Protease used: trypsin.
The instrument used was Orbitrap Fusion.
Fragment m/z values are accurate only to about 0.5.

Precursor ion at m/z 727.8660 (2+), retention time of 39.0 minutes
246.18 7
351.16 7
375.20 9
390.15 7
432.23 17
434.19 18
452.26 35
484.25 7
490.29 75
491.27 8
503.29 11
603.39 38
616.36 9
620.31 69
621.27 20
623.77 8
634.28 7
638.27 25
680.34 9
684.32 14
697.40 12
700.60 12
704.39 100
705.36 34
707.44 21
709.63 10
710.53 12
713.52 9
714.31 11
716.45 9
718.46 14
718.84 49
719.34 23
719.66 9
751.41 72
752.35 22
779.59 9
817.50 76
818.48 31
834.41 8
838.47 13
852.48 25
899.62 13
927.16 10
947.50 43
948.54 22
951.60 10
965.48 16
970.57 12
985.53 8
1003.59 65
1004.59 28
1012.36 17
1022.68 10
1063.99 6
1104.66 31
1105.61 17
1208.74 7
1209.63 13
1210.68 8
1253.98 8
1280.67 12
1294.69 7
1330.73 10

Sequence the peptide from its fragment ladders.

Precursor m/z 727.8660 at 2+ works out to 1453.717 Da neutral mass.

y series, C-terminal residue first, counted from water plus a proton (19.018):
y2 246.18: +227.16 = possibly A + R, or K/Q + V, or L/I + N (order not shown)
y3 375.20: +129.02 = E
y4 490.29: +115.09 = D
y5 603.39: +113.10 = L/I
y6 704.39: +101.00 = T
y7 817.50: +113.11 = L/I
y8 1003.59: +186.09 = W
y9 1104.66: +101.07 = T
From the final y ion to the full peptide (MH+): 350.06 = unidentified residues

b series, reading in from the N-terminus, initial value a proton (1.007):
b(n) 351.16: +350.15 = unidentified residues
b(n) 452.26: +101.10 = T
b(n) 638.27: +186.01 = W
b(n) 751.41: +113.14 = L/I
b(n) 852.48: +101.07 = T
b(n) 965.48: +113.00 = L/I
b(n) 1209.63: +244.15 = possibly D + E, or F + P, or L/I + M, or M(+15.99) + P (order not shown)
b(n) 1280.67: +71.04 = A
MH+ minus water minus the last b ion: 156.04 = R

From these steps alone: [350.15]TWLTLDEAR. I and L are not distinguished.

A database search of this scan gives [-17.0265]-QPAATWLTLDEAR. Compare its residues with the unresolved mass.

Gap 350.15 -> [-17.0265]-QPAA (350.159)
Whole peptide: calculated 1453.720 Da, measured 1453.717.

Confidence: 0.99
Assigned peaks: 246.18 is y2 | 351.16 is b4 | 375.20 is y3 | 434.19 is b5-H2O | 452.26 is b5 | 490.29 is y4 | 491.27 is y4 isotope | 603.39 is y5 | 620.31 is b6-H2O | 621.27 is b6-H2O isotope | 638.27 is b6 | 704.39 is y6 | 705.36 is y6 isotope | 718.84 is prec-H2O(2+) | 751.41 is b7 | 752.35 is b7 isotope | 817.50 is y7 | 818.48 is y7 isotope | 834.41 is b8-H2O | 852.48 is b8 | 947.50 is b9-H2O | 965.48 is b9 | 985.53 is y8-H2O | 1003.59 is y8 | 1004.59 is y8 isotope | 1104.66 is y9 | 1105.61 is y9 isotope | 1209.63 is b11 | 1210.68 is b11 isotope | 1280.67 is b12